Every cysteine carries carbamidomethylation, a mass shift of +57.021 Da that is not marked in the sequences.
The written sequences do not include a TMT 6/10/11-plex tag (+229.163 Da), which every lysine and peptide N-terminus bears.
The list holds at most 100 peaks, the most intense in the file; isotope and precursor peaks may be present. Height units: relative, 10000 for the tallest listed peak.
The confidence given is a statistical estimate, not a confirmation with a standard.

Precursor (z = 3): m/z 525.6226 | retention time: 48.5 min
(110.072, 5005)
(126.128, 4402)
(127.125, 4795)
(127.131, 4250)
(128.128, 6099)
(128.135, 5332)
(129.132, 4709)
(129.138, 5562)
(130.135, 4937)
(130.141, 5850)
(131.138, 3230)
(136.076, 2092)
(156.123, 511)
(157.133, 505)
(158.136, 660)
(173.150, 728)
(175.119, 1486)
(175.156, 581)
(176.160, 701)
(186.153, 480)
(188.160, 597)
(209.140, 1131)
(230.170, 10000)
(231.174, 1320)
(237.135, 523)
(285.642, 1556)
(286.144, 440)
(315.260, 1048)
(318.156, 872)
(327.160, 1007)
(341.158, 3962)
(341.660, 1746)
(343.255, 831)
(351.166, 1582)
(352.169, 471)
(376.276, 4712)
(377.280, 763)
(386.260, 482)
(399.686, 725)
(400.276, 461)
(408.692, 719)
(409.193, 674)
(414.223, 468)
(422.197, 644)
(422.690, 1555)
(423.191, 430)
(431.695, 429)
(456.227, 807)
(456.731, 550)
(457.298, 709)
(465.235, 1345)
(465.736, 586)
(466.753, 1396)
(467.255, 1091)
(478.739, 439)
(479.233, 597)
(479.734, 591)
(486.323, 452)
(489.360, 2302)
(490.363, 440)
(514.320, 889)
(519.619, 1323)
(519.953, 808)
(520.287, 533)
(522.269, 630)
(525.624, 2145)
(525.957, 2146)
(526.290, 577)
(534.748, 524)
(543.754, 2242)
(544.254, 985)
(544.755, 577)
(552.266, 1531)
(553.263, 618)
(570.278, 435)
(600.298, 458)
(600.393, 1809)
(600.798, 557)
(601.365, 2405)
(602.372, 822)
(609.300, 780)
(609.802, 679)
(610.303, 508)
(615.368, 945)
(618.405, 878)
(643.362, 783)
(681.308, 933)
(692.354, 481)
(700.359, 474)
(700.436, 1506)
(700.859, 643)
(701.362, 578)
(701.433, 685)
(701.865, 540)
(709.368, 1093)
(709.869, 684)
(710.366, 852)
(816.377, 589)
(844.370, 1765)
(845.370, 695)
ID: IGGGEYIELK, carrying a calcium ion in place of two protons (+37.947 Da) at an undetermined site
Chance of being right: 0.90
Other possibilities: -
Precursor neutral mass: 1573.846 Da
Interpreted peaks:
126.128: tag reporter
127.125: tag reporter
127.131: tag reporter
128.128: tag reporter
128.135: tag reporter
129.132: tag reporter
129.138: tag reporter
130.135: tag reporter
130.141: tag reporter
131.138: tag reporter
136.076: immonium Y
230.170: whole tag
231.174: whole tag M+1
315.260: a1
343.255: b1
376.276: y1
377.280: y1 M+1
400.276: b2
457.298: b3
486.323: a4
489.360: y2
490.363: y2 M+1
514.320: b4
519.619: precursor-H2O^3
519.953: precursor-H2O^3 M+1
520.287: precursor-H2O^3 M+2
522.269: y6-H2O^2
525.624: precursor^3
525.957: precursor^3 M+1
526.290: precursor^3 M+2
600.393: y3-H2O
618.405: y3
681.308: b5
816.377: a6
844.370: b6
845.370: b6 M+1

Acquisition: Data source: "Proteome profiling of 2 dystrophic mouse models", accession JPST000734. Material from Mus musculus was analysed. Recorded for this sample: strain: C57BL/6 background; material: tibialis anterior muscle; health: mixed: healthy and Duchenne muscular dystrophy models; time: 16 weeks of age; multiplexed genotypes: wild type, mdx, mdx52 (3 mice each); fraction: IEF fraction 49. The protease used was trypsin. These are HCD spectra acquired on Q Exactive.